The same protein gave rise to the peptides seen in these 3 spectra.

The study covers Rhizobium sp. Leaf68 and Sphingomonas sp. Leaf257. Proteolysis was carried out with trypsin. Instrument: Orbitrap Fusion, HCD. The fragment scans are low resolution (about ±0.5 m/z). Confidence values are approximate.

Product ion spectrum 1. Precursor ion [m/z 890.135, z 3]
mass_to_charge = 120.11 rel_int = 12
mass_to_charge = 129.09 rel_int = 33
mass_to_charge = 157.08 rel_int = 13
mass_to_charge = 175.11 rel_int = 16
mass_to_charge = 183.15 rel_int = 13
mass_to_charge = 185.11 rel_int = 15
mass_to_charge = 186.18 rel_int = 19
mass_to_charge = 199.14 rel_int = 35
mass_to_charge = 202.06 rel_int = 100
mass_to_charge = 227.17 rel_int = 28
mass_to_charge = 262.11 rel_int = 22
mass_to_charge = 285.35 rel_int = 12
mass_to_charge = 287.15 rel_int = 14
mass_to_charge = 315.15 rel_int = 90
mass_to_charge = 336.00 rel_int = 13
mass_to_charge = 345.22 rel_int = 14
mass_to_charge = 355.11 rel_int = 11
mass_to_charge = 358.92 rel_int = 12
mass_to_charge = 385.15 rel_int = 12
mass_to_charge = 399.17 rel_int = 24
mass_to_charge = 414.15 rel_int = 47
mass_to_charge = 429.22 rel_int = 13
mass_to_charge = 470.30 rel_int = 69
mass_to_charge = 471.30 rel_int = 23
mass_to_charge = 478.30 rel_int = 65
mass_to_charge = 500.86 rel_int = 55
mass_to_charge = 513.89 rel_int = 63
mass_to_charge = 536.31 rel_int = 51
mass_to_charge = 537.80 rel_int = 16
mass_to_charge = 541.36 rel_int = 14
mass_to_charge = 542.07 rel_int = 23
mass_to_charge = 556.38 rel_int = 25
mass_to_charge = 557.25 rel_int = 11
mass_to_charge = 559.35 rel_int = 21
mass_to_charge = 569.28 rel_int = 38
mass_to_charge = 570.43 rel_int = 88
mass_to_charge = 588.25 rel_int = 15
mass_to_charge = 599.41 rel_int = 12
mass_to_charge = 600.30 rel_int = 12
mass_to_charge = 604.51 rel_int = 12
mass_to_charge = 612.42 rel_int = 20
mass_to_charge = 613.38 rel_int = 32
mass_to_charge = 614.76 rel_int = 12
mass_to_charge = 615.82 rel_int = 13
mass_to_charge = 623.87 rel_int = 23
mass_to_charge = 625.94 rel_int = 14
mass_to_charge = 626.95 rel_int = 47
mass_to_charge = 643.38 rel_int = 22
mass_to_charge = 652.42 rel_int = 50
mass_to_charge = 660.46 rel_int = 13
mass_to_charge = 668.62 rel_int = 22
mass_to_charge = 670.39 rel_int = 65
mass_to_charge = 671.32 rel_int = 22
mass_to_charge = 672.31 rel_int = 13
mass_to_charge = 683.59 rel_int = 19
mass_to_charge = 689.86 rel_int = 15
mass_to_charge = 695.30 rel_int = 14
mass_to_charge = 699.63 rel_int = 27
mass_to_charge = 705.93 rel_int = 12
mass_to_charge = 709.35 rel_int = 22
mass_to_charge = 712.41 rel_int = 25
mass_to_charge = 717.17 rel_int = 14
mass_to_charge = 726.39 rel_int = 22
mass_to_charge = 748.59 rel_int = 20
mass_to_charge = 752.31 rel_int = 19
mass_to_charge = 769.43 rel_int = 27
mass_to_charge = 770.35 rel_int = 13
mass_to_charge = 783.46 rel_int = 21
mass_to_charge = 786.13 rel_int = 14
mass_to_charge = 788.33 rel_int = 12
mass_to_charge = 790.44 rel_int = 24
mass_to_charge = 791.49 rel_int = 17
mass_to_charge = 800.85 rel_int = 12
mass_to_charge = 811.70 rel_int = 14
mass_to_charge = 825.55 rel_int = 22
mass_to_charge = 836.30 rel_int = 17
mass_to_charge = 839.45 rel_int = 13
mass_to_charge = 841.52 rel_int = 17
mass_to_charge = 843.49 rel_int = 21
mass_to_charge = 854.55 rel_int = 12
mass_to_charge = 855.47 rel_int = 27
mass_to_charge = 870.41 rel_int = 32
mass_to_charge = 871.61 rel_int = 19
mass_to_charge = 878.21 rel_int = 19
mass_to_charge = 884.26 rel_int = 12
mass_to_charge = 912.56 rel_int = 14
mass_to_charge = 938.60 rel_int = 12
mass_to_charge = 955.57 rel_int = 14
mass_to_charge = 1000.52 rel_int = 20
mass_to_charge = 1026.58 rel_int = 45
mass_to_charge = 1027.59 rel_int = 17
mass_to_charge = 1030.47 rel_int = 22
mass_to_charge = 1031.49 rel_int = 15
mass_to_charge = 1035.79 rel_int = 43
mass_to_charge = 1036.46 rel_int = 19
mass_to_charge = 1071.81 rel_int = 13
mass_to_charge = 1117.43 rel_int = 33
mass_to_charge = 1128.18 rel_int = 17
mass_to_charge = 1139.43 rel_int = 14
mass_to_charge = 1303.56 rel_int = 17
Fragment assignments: y1 +R = 175.11, y2 +S = 262.11, y3 +H = 399.17, y4 +A = 470.30, y5 +V = 569.28, y6 +T = 670.39, y7 +V = 769.43, y8 +T = 870.41, y9 +C[Carbamidomethyl] = 1030.47, y10 +S = 1117.43, y10^2 = 559.35, y11^2 +E = 623.87, y12 +G = 1303.56, y12^2 = 652.42, y13^2 +L = 709.35, y19^2 = 1035.79, y21^2 +GK = 1128.18, b2 +SN = 202.06, b3 +I = 315.15, b6 +VGK = 599.41, b10 = 1026.58, b10^2 = 513.89, b11^2 +L = 570.43, b12^2 +L = 626.95, b13^2 +L = 683.59, b14^2 +G = 712.41, y1-H2O = 157.08, a3 = 287.15, b4 or b8^2 = 414.15, parent-H2O^3 = 884.26, y6+i = 671.32, y7+i = 770.35, b10+i = 1027.59, y9+i = 1031.49
Top candidate: SNIVGKPMAQLLLGESC[Carbamidomethyl]TVTVAHSR - 0.98

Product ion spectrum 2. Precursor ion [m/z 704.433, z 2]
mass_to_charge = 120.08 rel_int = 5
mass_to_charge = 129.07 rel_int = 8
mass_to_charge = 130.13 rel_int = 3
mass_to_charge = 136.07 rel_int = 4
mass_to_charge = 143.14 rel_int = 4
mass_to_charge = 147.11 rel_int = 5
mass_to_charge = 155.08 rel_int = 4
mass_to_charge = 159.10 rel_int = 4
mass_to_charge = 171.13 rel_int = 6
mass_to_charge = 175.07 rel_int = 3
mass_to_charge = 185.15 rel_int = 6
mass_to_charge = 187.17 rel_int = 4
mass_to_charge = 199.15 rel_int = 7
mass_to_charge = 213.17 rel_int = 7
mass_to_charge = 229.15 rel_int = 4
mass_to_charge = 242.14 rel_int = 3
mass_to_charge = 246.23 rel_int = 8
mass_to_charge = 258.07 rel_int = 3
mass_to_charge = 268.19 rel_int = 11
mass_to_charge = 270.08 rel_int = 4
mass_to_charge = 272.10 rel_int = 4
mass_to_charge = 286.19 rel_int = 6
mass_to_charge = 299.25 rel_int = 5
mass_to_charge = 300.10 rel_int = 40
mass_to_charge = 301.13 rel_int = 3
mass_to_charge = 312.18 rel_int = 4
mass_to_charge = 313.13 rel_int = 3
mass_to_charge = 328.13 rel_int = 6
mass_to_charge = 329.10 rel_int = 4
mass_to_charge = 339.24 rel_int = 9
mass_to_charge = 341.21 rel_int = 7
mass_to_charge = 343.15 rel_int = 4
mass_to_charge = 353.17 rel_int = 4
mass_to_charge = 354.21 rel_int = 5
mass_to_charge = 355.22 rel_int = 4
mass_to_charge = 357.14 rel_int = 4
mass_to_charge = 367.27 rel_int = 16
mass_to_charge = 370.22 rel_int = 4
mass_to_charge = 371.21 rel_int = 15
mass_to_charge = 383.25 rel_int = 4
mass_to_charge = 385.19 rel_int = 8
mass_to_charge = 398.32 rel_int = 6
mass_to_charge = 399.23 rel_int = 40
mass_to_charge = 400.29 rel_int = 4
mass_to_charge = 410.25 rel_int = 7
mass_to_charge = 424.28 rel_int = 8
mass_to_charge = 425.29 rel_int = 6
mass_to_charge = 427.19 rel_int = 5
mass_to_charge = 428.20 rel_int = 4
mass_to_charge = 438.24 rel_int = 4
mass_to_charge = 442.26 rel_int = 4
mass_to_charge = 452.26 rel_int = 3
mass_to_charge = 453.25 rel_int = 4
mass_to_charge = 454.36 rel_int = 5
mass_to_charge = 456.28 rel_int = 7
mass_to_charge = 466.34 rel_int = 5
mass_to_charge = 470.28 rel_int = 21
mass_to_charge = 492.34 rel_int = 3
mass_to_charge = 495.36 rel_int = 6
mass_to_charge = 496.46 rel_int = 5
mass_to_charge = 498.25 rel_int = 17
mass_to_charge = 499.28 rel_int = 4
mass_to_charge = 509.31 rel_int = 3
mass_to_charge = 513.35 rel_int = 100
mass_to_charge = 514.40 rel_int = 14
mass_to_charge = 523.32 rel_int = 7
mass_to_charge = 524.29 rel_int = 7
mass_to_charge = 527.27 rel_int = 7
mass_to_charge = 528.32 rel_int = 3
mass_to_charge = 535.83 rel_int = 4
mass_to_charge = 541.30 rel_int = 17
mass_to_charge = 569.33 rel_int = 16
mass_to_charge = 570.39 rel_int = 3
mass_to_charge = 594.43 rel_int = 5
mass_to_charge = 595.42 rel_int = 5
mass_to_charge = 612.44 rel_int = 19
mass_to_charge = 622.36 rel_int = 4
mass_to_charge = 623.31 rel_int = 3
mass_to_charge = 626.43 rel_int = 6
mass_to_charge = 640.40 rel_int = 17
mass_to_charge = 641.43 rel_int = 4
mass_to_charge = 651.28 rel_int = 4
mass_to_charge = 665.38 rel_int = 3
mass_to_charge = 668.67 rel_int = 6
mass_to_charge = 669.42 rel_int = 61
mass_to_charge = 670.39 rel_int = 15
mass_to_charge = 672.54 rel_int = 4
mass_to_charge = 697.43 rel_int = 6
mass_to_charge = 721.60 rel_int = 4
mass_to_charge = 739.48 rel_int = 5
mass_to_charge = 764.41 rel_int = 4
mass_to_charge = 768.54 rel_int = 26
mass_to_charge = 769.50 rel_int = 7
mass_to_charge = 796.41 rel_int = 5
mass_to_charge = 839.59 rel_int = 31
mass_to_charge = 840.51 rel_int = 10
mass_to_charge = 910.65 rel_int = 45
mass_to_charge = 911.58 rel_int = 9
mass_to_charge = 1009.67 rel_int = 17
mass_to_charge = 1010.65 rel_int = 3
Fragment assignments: y1 +K = 147.11, y2 +V = 246.23, y5 +PGL = 513.35, y6 +V = 612.44, y7 +G = 669.42, y8 +V = 768.54, y9 +A = 839.59, y10 +A = 910.65, y11 +V = 1009.67, b2 +AD = 187.17, b3 +I = 300.10, b4 +V = 399.23, b5 +V = 498.25, b6 +A = 569.33, b7 +A = 640.40, b8 +V = 739.48, b9 +G = 796.41, y1-H2O = 129.07, y2-NH3 = 229.15, y4-H2O = 398.32, y5-H2O = 495.36, y6-H2O = 594.43, y6-NH3 = 595.42, b7-H2O = 622.36, a2 = 159.10, a3 = 272.10, a4 = 371.21, a5 = 470.28, a6 = 541.30, b4+i = 400.29, b5+i = 499.28, y5+i = 514.40, b6+i = 570.39, b7+i = 641.43, y7+i = 670.39, y8+i = 769.50, y9+i = 840.51, y10+i = 911.58, y11+i = 1010.65
Top candidate: ADIVVAAVGVPGLVK - 0.99

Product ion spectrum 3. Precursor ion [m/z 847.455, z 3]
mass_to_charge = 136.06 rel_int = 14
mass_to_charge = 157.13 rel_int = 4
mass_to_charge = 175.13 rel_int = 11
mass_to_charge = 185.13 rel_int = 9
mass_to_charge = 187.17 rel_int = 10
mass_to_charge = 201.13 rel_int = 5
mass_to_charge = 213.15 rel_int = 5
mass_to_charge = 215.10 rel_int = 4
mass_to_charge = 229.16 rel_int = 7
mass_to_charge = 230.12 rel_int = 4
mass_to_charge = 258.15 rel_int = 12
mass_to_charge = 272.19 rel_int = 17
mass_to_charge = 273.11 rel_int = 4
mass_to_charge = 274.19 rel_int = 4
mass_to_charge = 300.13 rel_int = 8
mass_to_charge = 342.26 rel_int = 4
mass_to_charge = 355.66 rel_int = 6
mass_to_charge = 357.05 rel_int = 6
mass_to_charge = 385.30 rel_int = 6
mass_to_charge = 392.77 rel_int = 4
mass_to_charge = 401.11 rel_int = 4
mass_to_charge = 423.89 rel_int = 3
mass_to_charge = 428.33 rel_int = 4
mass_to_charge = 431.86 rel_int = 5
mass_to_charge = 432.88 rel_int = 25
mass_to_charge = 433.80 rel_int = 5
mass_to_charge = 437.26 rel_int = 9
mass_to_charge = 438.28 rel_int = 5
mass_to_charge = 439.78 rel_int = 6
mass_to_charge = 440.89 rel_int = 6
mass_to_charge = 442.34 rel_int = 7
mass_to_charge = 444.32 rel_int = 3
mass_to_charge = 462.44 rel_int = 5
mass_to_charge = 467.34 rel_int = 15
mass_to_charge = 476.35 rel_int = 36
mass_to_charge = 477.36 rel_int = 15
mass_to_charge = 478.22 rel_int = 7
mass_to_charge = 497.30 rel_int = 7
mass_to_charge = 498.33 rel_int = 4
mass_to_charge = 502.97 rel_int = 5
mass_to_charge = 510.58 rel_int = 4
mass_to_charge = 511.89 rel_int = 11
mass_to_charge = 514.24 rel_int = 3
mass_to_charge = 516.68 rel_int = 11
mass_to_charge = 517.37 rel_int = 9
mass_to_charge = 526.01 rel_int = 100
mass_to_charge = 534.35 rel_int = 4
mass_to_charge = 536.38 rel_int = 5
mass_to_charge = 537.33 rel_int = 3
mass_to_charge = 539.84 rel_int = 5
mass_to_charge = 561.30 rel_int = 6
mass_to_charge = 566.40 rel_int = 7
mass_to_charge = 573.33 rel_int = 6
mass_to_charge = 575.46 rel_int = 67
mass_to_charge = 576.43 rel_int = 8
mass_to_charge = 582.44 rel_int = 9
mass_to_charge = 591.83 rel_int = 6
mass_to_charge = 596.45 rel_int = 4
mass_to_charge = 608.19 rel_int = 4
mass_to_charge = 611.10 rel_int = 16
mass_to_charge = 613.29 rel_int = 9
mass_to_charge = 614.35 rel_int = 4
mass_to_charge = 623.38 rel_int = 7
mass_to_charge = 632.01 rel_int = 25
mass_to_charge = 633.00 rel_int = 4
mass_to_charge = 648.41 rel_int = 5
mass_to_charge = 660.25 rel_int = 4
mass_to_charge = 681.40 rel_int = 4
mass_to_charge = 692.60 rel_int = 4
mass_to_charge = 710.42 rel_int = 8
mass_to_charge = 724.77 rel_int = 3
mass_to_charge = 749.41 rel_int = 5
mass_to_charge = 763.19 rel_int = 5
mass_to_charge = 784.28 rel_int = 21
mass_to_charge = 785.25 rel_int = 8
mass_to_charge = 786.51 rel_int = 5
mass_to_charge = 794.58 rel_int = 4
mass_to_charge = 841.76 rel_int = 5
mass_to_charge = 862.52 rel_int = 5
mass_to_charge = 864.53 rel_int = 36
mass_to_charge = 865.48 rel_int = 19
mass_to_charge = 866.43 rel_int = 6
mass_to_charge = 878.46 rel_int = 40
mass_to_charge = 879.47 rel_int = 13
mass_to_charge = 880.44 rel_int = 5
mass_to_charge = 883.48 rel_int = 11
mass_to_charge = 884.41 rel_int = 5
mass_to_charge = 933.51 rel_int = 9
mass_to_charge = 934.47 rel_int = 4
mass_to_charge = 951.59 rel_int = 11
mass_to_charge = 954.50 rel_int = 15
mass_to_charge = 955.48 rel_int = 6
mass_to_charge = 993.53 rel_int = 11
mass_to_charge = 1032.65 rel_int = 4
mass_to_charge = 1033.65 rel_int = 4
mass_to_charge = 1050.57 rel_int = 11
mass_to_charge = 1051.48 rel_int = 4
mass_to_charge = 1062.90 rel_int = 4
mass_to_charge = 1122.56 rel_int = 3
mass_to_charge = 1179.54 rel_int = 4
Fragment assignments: y1 +R = 175.13, y2 +V = 274.19, y3 +Y = 437.26, y4 +V = 536.38, y5 +S = 623.38, y8 +PAS = 878.46, y9 +D = 993.53, y10 +E = 1122.56, y11 +G = 1179.54, b2 +EQ = 258.15, b6 = 613.29, b10 = 951.59, b10^2 = 476.35, b11 +V = 1050.57, b11^2 = 526.01, b12^2 +V = 575.46, b13^2 +L = 632.01, b14^2 +V = 681.40, y1-H2O = 157.13, b8-H2O = 749.41, b10-H2O = 933.51, imm(Y) = 136.06, b6+i = 614.35, y8+i = 879.47, b11+i = 1051.48
Top candidate: EQAGRAPGLAVVLVGEDPASSVYVR - 0.99

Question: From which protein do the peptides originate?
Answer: Bifunctional protein FolD (folD, A0A147I6B4, Sphingomonas sanguinis).

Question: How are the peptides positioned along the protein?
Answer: EQAGRAPGLAVVLVGEDPASSVYVR (29-53), SNIVGKPMAQLLLGESCTVTVAHSR (169-193), ADIVVAAVGVPGLVK (204-218).

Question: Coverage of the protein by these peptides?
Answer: 65 of 292 residues; coverage 22%.